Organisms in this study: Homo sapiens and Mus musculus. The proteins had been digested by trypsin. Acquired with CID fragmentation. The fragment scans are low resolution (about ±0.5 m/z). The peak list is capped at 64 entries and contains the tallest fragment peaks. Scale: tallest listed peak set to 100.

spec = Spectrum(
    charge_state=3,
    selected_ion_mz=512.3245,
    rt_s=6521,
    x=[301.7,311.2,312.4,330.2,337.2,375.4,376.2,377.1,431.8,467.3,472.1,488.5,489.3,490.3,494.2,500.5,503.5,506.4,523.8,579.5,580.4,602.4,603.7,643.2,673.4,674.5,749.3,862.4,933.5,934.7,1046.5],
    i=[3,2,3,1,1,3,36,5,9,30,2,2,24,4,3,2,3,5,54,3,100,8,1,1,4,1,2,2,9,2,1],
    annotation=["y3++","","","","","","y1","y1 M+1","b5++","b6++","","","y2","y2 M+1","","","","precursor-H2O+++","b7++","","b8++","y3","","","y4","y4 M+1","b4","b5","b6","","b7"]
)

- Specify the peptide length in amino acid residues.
  Residue count: 9.

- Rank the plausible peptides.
  [TMT6plex]-VYQEIAILK[TMT6plex] (confident)